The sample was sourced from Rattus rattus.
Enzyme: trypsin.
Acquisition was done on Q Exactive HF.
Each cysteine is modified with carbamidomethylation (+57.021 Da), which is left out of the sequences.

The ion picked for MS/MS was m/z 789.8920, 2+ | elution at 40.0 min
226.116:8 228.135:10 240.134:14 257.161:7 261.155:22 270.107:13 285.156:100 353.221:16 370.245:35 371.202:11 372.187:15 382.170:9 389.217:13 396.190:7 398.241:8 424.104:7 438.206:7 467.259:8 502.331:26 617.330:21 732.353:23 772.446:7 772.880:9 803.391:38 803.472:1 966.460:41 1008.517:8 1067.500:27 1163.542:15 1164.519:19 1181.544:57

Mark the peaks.
261.155: y2+ +NK, 389.217: y3+ +Q, 617.330: y5+ +DL, 732.353: y6+ +D, 803.391: y7+ +A, 966.460: y8+ +Y, 1067.500: y9+ +T, 1181.544: y10+ +N, 285.156: b3+ +LGN, 398.241: b4+ +I, 371.202: y3-H2O+, 372.187: y3-NH3+, 1163.542: y10-H2O+, 1164.519: y10-NH3+, 257.161: a3+, 370.245: a4+, 228.135: internal-NI

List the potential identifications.
LGNINTYADDLQNK
Assignment confidence: 0.99

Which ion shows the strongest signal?
m/z 285.156 is due to b3+, that is, the first 3 residues (LGN), charge 1+.

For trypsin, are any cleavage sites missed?
Missed cleavages: none.